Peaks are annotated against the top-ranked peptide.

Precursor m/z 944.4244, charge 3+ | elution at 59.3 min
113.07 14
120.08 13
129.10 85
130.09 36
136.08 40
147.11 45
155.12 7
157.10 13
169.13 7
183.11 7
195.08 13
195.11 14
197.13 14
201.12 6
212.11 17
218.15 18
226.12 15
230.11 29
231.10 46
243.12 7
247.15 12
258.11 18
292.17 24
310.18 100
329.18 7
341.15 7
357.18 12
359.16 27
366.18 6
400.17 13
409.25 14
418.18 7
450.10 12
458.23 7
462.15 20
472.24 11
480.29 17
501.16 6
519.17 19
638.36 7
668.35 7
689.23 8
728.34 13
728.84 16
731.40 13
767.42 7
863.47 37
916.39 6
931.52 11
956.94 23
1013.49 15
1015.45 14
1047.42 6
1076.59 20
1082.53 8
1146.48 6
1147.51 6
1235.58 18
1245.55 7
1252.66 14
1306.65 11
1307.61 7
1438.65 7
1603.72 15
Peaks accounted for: 310.18 = y2 | 129.10 = y1-H2O | 147.11 = y1 | 136.08 = imm Y | 863.47 = y8 | 130.09 = y1-NH3 | 230.11 = int. GTA | 359.16 = int. TQE | 292.17 = y2-H2O | 1076.59 = y10 | 480.29 = y4 | 212.11 = int. GTA-H2O | 409.25 = y3 | 357.18 = int. QEV | 472.24 = int. ITQE | 418.18 = int. C[+57.0215]GSI | 458.23 = int. TQEV | 638.36 = y6 | 329.18 = int. GTAV | 341.15 = int. TQE-H2O
Likeliest peptide: GMGC[+57.0215]GSIC[+57.0215]ITQEVMAC[+57.0215]GRPQGTAVYK
ID confidence: 0.90
Modified residues: carbamidomethylation on C4, carbamidomethylation on C8 and carbamidomethylation on C16 | Calculated monoisotopic mass: 2830.2693 Da | Explained intensity: 51% | Cleavages seen: 7 of 25 | Order not shown by the fragments: G1-C16, G17-R18, P19-Q20, G21-T22

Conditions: The sample was sourced from Homo sapiens. Fragmented using HCD.